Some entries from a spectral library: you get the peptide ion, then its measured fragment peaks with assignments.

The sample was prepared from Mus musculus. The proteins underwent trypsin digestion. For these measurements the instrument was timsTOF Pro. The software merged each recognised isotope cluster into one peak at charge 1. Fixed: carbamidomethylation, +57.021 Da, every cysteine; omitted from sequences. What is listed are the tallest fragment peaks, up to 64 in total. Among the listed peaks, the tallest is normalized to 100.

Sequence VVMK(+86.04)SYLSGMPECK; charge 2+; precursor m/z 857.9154
277.086 2
371.231 2
416.204 2
425.238 2
459.282 3
473.240 2
533.239 21 y4
538.323 10
544.313 8 b4
560.266 3
569.361 2
579.262 2
590.241 2
631.352 2 b5
643.835 2
651.370 3
664.280 2 y5
673.355 2
674.329 2
691.266 2
705.314 2
721.299 15 y6
743.335 4
746.857 2
750.344 2 y12-NH3^2
750.398 2
782.446 4
794.400 4 b6
797.445 3
804.359 2
805.899 3
808.328 6 y7
810.327 6
814.377 4
848.900 3 parent-H2O^2
851.917 5
859.869 10
860.384 5
921.416 6 y8
929.468 2
939.360 6
949.163 2
955.544 2
960.400 2
1033.547 3 b9-H2O
1052.452 11
1067.516 2
1085.500 3
1132.537 2
1171.511 7 y10
1173.597 2
1182.602 4 b10
1183.504 11
1187.615 2
1242.997 2
1296.588 2
1385.639 2 y11
1386.652 7
1517.683 15
1698.825 5
1713.697 6
1714.817 100 parent
1717.864 17
1720.822 37
Confidence: 90%